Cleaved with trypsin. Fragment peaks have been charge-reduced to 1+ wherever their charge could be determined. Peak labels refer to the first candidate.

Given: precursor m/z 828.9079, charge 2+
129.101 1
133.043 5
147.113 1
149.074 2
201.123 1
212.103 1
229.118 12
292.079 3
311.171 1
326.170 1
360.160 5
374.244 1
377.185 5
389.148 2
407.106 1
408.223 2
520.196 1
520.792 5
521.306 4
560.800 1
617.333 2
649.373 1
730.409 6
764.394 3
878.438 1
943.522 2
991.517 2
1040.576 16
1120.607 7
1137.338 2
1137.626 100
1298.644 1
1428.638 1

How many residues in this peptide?
The peptide is 14 residues long.

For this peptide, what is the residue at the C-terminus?
K = lysine.

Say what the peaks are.
147.11 is y1 +K, 374.24 is y3 +NL, 617.33 is y5 +QD, 730.41 is y6 +L, 943.52 is y8 +NV, 1040.58 is y9 +P, 520.79 is y9²⁺, 1137.63 is y10 +P, 229.12 is b2 +ID, 360.16 is b3 +M, 520.20 is b4 +C[+57.0215], 129.10 is y1-H2O, 1120.61 is y10-NH3, 560.80 is y10-NH3²⁺, 201.12 is a2, 212.10 is int PN, 292.08 is int MC[+57.0215], 311.17 is int PNV, 407.11 is int DMC[+57.0215], 408.22 is int PPNV, 521.31 is int PPNVL, 649.37 is int PPNVLQ, 133.04 is C(cam) immonium

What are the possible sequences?
IDMC[+57.0215]PPNVLQDNLK - very strong, 99%

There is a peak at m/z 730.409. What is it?
The peak at m/z 730.409 is y6: the last 6 residues (LQDNLK), charge 1+.

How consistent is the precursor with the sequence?
From the calculated m/z, 828.9078, an error of +0.1 ppm follows.

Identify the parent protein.
GTP-binding protein 1 (LOC118266864, A0A9R0D0S0, Spodoptera frugiperda), residues 275 to 288 (not unique: other genes encoding it, 2).